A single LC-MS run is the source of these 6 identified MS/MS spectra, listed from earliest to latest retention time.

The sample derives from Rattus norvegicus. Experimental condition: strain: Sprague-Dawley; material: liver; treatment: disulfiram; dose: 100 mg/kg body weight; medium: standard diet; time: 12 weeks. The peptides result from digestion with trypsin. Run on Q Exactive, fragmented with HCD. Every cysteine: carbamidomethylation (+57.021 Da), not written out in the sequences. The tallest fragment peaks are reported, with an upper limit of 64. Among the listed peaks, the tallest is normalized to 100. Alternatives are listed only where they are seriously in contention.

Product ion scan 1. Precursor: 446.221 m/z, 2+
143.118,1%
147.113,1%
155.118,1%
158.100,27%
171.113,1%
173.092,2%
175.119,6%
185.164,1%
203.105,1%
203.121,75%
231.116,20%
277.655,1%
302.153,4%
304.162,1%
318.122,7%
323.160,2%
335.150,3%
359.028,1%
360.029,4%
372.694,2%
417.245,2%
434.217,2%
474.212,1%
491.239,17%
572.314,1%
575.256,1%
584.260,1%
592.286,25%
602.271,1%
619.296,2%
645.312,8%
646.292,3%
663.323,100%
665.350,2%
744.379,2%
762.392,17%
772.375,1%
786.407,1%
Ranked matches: {"EVATCVGR": 0.90}
Molecular formula: C35H62N12O13S | Theoretical neutral mass: 890.4280 Da
Ions assigned: [(175.119, "y1"), (491.239, "y4"), (592.286, "y5"), (663.323, "y6"), (762.392, "y7"), (474.212, "y4-NH3"), (575.256, "y5-NH3"), (645.312, "y6-H2O"), (646.292, "y6-NH3"), (323.160, "y6-H2O 2+"), (744.379, "y7-H2O"), (372.694, "y7-H2O 2+"), (143.118, "int(VA-CO)"), (171.113, "int(VA)"), (173.092, "int(AT)")]

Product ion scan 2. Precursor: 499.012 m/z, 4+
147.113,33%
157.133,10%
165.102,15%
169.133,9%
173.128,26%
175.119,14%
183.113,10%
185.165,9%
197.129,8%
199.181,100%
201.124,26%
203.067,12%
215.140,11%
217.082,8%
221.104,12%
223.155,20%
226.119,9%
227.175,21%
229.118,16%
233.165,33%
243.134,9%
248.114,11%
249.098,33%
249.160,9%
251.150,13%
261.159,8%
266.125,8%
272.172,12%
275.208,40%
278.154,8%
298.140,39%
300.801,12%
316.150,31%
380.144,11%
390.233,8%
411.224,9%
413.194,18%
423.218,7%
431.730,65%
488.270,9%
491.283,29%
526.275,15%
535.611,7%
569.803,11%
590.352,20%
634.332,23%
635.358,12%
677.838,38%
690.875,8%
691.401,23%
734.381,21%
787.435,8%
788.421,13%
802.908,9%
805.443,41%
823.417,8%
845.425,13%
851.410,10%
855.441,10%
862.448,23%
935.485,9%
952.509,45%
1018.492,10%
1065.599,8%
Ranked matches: {"LFQHISEYLPSYSRPR": 0.99}
Molecular formula: C92H137N25O25 | Theoretical neutral mass: 1992.0217 Da | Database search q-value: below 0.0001
Ions assigned: [(175.119, "y1"), (272.172, "y2"), (862.448, "y7"), (431.730, "y7 2+"), (488.270, "y8 2+"), (569.803, "y9 2+"), (634.332, "y10 2+"), (423.218, "y10 3+"), (677.838, "y11 2+"), (734.381, "y12 2+"), (802.908, "y13 2+"), (535.611, "y13 3+"), (261.159, "b2"), (526.275, "b4"), (855.441, "b7"), (1018.492, "b8"), (845.425, "y7-NH3"), (233.165, "a2"), (380.144, "int(SEY)"), (413.194, "int(FQH)")]
Probably mixed in: IIDSLFNTVTDKK, 3+, precursor 498.61. Ions: y1 147.113, b2 227.175, y2 275.208, y3 390.233, y4 491.283, y5 590.352, y6 691.401, y7 805.443, y8 952.509

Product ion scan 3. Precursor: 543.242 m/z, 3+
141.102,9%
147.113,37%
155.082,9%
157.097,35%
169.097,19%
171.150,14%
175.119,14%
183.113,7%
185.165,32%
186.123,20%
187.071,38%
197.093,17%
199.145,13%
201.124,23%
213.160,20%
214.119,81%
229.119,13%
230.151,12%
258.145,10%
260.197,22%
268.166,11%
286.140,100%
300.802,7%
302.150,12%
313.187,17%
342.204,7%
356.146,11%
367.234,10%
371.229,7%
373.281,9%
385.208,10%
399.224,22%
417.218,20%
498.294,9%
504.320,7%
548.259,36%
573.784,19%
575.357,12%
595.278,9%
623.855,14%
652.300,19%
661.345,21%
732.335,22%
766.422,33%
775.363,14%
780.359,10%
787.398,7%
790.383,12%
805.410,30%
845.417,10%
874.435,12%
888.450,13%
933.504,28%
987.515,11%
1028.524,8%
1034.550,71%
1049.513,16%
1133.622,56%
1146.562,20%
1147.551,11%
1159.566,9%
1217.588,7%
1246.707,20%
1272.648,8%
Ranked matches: {"M[Oxidation]SPEEFTEIMNQR": 0.90}
Molecular formula: C67H106N18O25S2 | Theoretical neutral mass: 1626.7018 Da | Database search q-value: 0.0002 | Species: Rattus norvegicus
Ions assigned: [(175.119, "y1"), (417.218, "y3"), (548.259, "y4"), (661.345, "y5"), (790.383, "y6"), (732.335, "y12-NH3 2+")]

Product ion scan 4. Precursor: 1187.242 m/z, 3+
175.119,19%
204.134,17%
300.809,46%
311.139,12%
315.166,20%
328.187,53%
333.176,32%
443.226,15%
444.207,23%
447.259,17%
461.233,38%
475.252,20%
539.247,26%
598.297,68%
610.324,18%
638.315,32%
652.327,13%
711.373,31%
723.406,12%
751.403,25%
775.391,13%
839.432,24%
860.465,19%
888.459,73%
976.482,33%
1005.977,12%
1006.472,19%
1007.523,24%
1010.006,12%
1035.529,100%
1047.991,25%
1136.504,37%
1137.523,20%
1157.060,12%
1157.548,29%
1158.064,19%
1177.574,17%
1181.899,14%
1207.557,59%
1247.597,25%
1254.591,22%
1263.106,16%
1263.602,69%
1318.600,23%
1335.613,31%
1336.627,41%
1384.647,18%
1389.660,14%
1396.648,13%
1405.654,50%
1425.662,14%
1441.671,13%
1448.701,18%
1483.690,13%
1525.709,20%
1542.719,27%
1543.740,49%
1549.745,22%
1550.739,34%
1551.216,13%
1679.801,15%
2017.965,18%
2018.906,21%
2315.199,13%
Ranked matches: {"VDLFYLHFPDHGTPIEETLQACHQLHQEGK": 0.99}
Molecular formula: C160H235N43O48S | Theoretical neutral mass: 3558.6990 Da | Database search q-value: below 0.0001 | Species: Rattus norvegicus
Ions assigned: [(204.134, "y2"), (333.176, "y3"), (461.233, "y4"), (598.297, "y5"), (711.373, "y6"), (839.432, "y7"), (976.482, "y8"), (1136.504, "y9"), (1207.557, "y10"), (1335.613, "y11"), (1448.701, "y12"), (1549.745, "y13"), (775.391, "y13 2+"), (2017.965, "y17"), (1157.060, "y20 2+"), (1263.106, "y22 2+"), (1336.627, "y23 2+"), (328.187, "b3"), (475.252, "b4"), (638.315, "b5"), (751.403, "b6"), (888.459, "b7"), (1035.529, "b8"), (1247.597, "b10"), (1384.647, "b11"), (1441.671, "b12"), (1542.719, "b13"), (1005.977, "b17 2+"), (315.166, "y3-H2O"), (443.226, "y4-H2O"), (444.207, "y4-NH3"), (1318.600, "y11-NH3"), (1254.591, "y22-NH3 2+"), (1396.648, "y24-NH3 2+"), (447.259, "a4"), (610.324, "a5"), (723.406, "a6"), (860.465, "a7"), (1007.523, "a8"), (311.139, "int(FY)"), (539.247, "int(DLFY)"), (1006.472, "b17 2+ M+1"), (1550.739, "y13 M+1")]

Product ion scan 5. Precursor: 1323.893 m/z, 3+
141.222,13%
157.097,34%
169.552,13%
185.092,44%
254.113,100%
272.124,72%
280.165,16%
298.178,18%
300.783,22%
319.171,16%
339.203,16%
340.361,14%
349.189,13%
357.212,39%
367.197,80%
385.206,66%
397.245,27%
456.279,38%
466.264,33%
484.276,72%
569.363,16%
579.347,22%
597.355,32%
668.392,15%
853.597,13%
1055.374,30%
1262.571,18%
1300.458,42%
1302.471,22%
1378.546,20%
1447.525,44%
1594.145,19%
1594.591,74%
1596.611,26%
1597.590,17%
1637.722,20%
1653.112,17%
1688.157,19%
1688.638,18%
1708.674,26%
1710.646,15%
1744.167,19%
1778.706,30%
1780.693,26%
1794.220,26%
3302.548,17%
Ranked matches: {"SPSIVLADADMDHAVDQCHEALFFNMGQCCCAGSR": 0.90}
Molecular formula: C162H249N49O56S6 | Theoretical neutral mass: 3968.6467 Da | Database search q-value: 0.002 | Species: Rattus norvegicus
Ions assigned: [(319.171, "y3"), (1055.374, "y9"), (1300.458, "y11"), (1447.525, "y12"), (1594.591, "y13"), (1778.706, "y15"), (1594.145, "y27 2+"), (185.092, "b2"), (272.124, "b3"), (385.206, "b4"), (484.276, "b5"), (597.355, "b6"), (668.392, "b7"), (1637.722, "b16"), (254.113, "b3-H2O"), (367.197, "b4-H2O"), (466.264, "b5-H2O"), (579.347, "b6-H2O"), (157.097, "a2"), (357.212, "a4"), (456.279, "a5"), (569.363, "a6"), (397.245, "int(PSIV)")]

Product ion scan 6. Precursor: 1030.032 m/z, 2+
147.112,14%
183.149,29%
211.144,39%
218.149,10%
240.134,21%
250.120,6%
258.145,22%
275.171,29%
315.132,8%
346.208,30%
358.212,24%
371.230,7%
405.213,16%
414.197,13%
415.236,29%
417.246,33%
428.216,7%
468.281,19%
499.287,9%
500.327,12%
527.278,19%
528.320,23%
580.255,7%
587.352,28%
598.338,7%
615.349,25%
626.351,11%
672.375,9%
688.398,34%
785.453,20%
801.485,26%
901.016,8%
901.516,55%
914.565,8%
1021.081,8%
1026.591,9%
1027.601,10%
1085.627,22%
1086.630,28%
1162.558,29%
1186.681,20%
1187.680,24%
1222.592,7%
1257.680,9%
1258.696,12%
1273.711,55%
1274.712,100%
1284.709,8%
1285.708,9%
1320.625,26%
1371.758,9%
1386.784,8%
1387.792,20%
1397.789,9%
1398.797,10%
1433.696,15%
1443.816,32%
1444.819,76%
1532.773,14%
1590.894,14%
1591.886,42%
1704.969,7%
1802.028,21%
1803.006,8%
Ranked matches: {"VGEQIVIGTPGTVLDWCSK": 0.90}
Molecular formula: C91H147N23O29S | Theoretical neutral mass: 2058.0456 Da | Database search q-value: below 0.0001
Ions assigned: [(147.112, "y1"), (580.255, "y4"), (1162.558, "y10"), (1320.625, "y12"), (1433.696, "y13"), (1532.773, "y14"), (414.197, "b4"), (527.278, "b5"), (626.351, "b6"), (258.145, "a3"), (499.287, "a5")]
Probably mixed in: KEPLFGISTGNIITGLAAGAK, 2+, precursor 1029.59. Ions: y2 218.149, y3 275.171, y4 346.208, y5 417.246, b4 468.281, y7 587.352, b5 615.349, b6 672.375, y8 688.398, b7 785.453, y9 801.485, y10 914.565, y12 1085.627, y13 1186.681, b12 1257.680, y14 1273.711, y15 1386.784, y16 1443.816